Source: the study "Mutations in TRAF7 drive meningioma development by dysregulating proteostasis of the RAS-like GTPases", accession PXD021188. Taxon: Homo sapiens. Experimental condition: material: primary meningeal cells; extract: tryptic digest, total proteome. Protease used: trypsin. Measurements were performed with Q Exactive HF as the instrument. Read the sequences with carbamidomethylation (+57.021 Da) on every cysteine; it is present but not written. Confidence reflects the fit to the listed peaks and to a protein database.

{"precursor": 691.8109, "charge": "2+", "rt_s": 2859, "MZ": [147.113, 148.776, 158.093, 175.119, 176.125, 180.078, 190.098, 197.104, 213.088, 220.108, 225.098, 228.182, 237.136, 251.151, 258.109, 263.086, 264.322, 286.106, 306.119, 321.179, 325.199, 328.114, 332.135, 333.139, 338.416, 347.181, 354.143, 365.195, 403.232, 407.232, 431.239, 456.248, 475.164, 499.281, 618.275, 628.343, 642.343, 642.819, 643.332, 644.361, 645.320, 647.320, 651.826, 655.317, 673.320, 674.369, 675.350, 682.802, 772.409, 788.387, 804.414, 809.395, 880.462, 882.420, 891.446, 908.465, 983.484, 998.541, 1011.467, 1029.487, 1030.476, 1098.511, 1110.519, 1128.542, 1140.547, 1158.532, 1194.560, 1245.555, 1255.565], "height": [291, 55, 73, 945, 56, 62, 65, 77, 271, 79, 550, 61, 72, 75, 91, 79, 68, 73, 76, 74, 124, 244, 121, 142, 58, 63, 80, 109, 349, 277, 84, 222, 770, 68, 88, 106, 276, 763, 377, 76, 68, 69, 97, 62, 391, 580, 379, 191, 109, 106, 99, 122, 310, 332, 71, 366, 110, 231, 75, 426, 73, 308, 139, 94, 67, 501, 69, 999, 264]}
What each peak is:
| m/z | ion |
|---|---|
| 263.086 | y2 |
| 475.164 | y4 |
| 1029.487 | y9 |
| 1158.532 | y10 |
| 1245.555 | y11 |
| 225.098 | b2 |
| 354.143 | b3 |
| 809.395 | b7 |
| 908.465 | b8 |
| 618.275 | b11++ |
| 1011.467 | y9-H2O |
| 891.446 | b8-NH3 |
| 197.104 | a2 |
| 880.462 | a8 |
| 682.802 | precursor-H2O++ |
| 328.114 | PDD internal |
Suggested sequence: HSEGLREVPDDE
Reliability: 0.99
Calculated monoisotopic mass: 1381.6110 Da
Error: -2.7 ppm
Explained intensity: 35%
Bonds covered: 7 of 11
Stretches of unproven order: G4-E7, P9-D10